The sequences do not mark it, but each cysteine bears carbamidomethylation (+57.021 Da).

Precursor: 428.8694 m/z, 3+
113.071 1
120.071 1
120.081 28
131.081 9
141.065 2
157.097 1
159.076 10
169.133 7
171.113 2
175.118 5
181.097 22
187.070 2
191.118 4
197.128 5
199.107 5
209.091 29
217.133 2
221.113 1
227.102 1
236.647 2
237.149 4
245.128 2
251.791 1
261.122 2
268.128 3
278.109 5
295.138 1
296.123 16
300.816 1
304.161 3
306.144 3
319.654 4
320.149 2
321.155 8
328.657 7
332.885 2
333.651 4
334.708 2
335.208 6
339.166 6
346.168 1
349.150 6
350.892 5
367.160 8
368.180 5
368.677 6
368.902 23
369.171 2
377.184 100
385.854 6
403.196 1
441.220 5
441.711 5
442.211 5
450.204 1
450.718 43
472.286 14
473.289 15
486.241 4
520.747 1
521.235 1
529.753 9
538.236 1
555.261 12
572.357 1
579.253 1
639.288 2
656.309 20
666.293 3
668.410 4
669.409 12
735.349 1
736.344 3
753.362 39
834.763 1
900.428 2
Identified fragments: 175.12 y1 | 304.16 y2 | 441.22 y3 | 221.11 y3 2+ | 555.26 y4 | 656.31 y5 | 328.66 y5 2+ | 753.36 y6 | 377.18 y6 2+ | 900.43 y7 | 450.72 y7 2+ | 486.24 y8 2+ | 529.75 y9 2+ | 385.85 y10 3+ | 227.10 b2 | 538.24 y4-NH3 | 639.29 y5-NH3 | 319.65 y5-H2O 2+ | 320.15 y5-NH3 2+ | 735.35 y6-H2O | 368.18 y6-H2O 2+ | 441.71 y7-H2O 2+ | 520.75 y9-H2O 2+ | 521.24 y9-NH3 2+ | 209.09 b2-H2O | 296.12 b3-H2O | 367.16 b4-H2O | 199.11 a2 | 131.08 SA-CO internal | 141.07 SA-H2O internal | 159.08 SA internal | 217.13 FP-CO internal | 245.13 FP internal | 306.14 SAF internal | 403.20 PSAF internal | 579.25 PTNHE internal | 120.08 immonium F | 442.21 y7-H2O 2+ isotope
Peptide: EPSAFPTNHER (99%)
Calculated monoisotopic mass: 1283.5895 Da; Share of listed intensity explained: 68%; Cleavages seen: 10 of 10

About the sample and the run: Experimental condition: run type: standard. The spectra were recorded with HCD fragmentation. The sample consists of synthetic peptides.